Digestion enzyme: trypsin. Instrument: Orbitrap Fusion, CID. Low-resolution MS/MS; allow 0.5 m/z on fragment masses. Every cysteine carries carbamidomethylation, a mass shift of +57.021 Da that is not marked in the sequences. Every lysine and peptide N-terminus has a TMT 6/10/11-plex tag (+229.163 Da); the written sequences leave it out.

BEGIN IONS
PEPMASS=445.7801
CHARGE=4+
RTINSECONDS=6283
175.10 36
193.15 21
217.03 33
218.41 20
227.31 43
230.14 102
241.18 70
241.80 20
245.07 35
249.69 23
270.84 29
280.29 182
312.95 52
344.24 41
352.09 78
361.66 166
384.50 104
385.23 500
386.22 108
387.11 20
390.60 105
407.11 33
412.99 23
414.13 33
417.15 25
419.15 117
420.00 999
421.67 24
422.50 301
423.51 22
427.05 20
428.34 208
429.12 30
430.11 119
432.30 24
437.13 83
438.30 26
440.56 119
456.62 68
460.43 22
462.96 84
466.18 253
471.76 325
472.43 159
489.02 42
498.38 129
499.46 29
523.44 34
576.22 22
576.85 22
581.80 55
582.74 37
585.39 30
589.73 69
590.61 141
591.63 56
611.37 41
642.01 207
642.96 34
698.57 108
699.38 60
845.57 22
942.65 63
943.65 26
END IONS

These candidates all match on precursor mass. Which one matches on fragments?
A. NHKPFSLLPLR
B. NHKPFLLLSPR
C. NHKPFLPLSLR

A, which is NHKPFSLLPLR.

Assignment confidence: 99%
Peaks accounted for:
- y1, 175.10
- b1, 344.24
- b5+++, 361.66
- y3, 385.23
- y3 isotope, 386.22
- b6+++, 390.60
- b3++, 420.00
- y8-H2O++, 462.96
- b8+++, 466.18
- y8++, 471.76
- y4, 498.38
- y4 isotope, 499.46
- b6++, 585.39
- y5, 611.37
- y6 or b8++, 698.57
- y7, 845.57
- y8, 942.65
- y8 isotope, 943.65